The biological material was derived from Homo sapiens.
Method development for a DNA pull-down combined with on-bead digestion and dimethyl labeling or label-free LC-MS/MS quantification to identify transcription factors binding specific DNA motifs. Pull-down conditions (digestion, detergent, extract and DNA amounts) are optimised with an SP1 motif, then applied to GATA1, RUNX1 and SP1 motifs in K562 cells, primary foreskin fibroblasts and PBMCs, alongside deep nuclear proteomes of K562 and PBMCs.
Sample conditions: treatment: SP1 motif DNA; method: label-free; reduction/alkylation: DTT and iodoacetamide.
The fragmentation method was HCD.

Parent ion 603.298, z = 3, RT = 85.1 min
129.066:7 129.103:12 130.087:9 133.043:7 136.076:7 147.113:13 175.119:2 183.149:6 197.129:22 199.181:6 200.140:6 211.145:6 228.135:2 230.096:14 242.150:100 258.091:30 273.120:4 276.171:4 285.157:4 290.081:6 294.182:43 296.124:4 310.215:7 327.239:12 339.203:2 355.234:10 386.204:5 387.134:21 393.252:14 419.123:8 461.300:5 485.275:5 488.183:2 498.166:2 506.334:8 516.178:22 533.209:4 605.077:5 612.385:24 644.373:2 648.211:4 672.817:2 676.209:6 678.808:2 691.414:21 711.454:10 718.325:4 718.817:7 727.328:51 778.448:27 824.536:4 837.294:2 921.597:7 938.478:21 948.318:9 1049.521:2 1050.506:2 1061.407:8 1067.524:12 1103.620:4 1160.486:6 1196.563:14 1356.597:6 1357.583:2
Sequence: GALLPC(cam)EEC(cam)SGQLVFK (high)
Backbone bonds with an ion: 13 of 15
Taxon: Homo sapiens
Ion assignments:
129.066 7 b2
129.103 12 y1-H2O
130.087 9 y1-NH3
133.043 7 immonium C(cam)
136.076 7 unknown
147.113 13 y1
175.119 2 unknown
183.149 6 internal-LP-CO
197.129 22 y3 2+
199.181 6 unknown
200.140 6 unknown
211.145 6 internal-LP
228.135 2 unknown
230.096 14 internal-PC(cam)-CO
242.150 100 b3
258.091 30 internal-PC(cam)
273.120 4 internal-SGQ
276.171 4 y2-H2O
285.157 4 unknown
290.081 6 internal-C(cam)E
294.182 43 y2
296.124 4 unknown
310.215 7 unknown
327.239 12 a4
339.203 2 unknown
355.234 10 b4
386.204 5 internal-SGQL
387.134 21 internal-PC(cam)E
393.252 14 y3
419.123 8 internal-C(cam)EE
461.300 5 unknown
485.275 5 unknown
488.183 2 unknown
498.166 2 unknown
506.334 8 y4
516.178 22 internal-PC(cam)EE
533.209 4 unknown
605.077 5 unknown
612.385 24 unknown
644.373 2 unknown
648.211 4 unknown
672.817 2 unknown
676.209 6 internal-PC(cam)EEC(cam)
678.808 2 y11 2+
691.414 21 y6
711.454 10 unknown
718.325 4 y12-H2O 2+
718.817 7 y12-NH3 2+
727.328 51 y12 2+
778.448 27 y7
824.536 4 unknown
837.294 2 unknown
921.597 7 unknown
938.478 21 y8
948.318 9 unknown
1049.521 2 unknown
1050.506 2 unknown
1061.407 8 unknown
1067.524 12 y9
1103.620 4 unknown
1160.486 6 unknown
1196.563 14 y10
1356.597 6 y11
1357.583 2 unknown